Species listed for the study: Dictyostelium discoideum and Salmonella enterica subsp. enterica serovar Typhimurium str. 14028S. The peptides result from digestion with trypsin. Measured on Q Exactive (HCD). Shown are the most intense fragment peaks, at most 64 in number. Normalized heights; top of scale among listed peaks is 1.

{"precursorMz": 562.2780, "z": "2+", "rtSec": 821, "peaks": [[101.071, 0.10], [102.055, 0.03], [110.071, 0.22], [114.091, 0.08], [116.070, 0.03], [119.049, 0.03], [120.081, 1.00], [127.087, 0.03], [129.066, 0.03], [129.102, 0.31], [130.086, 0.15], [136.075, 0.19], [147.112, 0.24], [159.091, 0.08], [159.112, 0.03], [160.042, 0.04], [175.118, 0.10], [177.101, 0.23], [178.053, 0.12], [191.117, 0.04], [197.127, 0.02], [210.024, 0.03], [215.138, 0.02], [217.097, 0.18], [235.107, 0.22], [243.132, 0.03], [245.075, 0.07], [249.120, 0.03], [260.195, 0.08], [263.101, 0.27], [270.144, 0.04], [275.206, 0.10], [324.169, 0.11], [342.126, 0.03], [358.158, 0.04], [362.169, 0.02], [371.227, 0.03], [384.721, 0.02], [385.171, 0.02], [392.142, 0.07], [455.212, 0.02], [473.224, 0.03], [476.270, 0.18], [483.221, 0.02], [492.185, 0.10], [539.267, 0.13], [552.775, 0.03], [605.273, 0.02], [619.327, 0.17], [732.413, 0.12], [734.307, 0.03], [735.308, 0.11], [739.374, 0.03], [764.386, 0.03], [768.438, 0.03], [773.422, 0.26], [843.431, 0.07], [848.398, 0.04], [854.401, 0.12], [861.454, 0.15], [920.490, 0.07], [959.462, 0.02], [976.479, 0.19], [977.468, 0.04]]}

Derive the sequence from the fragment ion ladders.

The precursor ion (m/z 562.2780, charge 2+) has a neutral mass of 1122.541 Da.

y series | from C-terminus | start H2O + H+ (19.018):
y1 147.112: +128.094 = K
y2 260.195: +113.083 = L/I
y4 476.270: +216.075 = possibly D + T, or E + S
y5 619.327: +143.057 = E(+14.02)
y6 732.413: +113.086 = L/I
y7 861.454: +129.041 = E
y8 976.479: +115.025 = D
Intact peptide (MH+) less the final y ion: 147.07 = F

b ions, from the N-terminus, starting at a proton (1.007):
b2 263.101: +262.094 = possibly D + F, or M + M
b3 392.142: +129.041 = E
b(n) 735.308: +343.166 = an open gap
Taking water and the last b ion from MH+ leaves 370.23 = an open gap

The complement of y 476.270 lies 87.02 from b 735.308: S
The complement of y 260.195 lies 129.05 from b 735.308: E

It matches FDELE(+14.02)SELK, which is 1122.544 Da by calculation. Note that the steps do not separate L from I.

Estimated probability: 0.90
Peak labels:
m/z 147.112: y1
m/z 260.195: y2
m/z 476.270: y4
m/z 619.327: y5
m/z 732.413: y6
m/z 861.454: y7
m/z 976.479: y8
m/z 263.101: b2
m/z 392.142: b3
m/z 735.308: b6
m/z 129.102: y1-H2O
m/z 130.086: y1-NH3
m/z 371.227: y3-H2O
m/z 843.431: y7-H2O
m/z 959.462: y8-NH3
m/z 235.107: a2
m/z 215.138: internal EL-CO
m/z 243.132: internal EL
m/z 245.075: internal DE
m/z 358.158: internal DEL
m/z 473.224: internal ELE(+14.02)S
m/z 102.055: E immonium
m/z 120.081: F immonium